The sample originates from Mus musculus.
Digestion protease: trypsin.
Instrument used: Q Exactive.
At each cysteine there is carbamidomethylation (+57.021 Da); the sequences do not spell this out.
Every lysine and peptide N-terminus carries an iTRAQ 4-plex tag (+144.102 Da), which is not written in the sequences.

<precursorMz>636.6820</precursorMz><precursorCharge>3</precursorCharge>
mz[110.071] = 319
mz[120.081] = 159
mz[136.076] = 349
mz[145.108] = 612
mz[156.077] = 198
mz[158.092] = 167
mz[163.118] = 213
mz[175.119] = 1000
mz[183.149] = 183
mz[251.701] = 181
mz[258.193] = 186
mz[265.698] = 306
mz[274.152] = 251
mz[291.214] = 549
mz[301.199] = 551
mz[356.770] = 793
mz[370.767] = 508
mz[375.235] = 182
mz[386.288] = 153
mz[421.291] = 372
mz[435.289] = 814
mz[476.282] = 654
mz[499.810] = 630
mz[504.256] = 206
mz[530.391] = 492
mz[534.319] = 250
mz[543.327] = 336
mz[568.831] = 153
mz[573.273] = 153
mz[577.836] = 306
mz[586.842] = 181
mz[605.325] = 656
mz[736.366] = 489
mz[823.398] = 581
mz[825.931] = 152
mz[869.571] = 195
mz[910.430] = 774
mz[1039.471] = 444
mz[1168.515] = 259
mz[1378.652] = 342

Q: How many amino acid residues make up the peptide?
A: It has 14 residues.

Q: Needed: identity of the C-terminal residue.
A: Arginine (R)

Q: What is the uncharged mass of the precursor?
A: Applying (m/z − 1.00728) × 3 yields 1907.024 Da.

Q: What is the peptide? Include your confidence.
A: LKPLEESSMETSLR
Posterior probability: 99%

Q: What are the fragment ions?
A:
y1: 175.119
y3: 375.235
y4: 476.282
y5: 605.325
y6: 736.366
y7: 823.398
y8: 910.430
y9: 1039.471
y10: 1168.515
y12: 1378.652
y13++: 825.931
b1: 258.193
b2: 530.391
b2++: 265.698
b4++: 370.767
b5: 869.571
b5++: 435.289
b6++: 499.810
b7++: 543.327
b8++: 586.842
y1-NH3: 158.092
b7-H2O++: 534.319
b8-H2O++: 577.836
cleaved tag: 145.108

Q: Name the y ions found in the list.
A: y1, y3, y4, y5, y6, y7, y8, y9, y10, y12 and y13.

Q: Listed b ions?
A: b1, b2, b4, b5, b6, b7 and b8.